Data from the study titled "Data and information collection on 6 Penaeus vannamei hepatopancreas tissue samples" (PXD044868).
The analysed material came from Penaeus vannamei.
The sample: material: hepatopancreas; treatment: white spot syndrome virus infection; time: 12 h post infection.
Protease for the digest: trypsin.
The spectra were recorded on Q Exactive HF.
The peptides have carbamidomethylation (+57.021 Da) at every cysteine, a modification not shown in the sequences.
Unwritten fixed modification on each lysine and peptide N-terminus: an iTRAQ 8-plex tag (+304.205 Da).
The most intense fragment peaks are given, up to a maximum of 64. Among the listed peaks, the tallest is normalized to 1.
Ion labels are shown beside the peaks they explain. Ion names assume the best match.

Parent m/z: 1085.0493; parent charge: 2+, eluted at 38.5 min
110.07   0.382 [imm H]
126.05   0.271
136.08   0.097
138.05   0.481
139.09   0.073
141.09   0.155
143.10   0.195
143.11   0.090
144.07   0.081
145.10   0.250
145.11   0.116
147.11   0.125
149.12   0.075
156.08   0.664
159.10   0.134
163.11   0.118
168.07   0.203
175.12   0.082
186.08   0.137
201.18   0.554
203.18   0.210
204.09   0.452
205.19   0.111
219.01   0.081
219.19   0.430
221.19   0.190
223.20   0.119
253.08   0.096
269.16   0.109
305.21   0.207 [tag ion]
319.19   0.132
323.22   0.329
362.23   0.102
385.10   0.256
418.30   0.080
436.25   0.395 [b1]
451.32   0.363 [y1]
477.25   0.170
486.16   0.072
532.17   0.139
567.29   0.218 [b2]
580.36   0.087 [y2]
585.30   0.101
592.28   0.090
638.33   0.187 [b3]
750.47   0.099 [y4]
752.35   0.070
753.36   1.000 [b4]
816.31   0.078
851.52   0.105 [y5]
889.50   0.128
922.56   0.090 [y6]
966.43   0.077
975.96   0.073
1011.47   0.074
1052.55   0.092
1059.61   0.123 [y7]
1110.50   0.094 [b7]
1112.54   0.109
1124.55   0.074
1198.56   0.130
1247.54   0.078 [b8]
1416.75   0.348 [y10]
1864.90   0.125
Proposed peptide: MMADPMEHATGLEK (firm)
Chemical formula: C78[13C]14H153N23[15N]2O28S3 | Precursor error: -2.3 ppm | Share of listed intensity explained: 32% | Precursor neutral mass: 2168.084 Da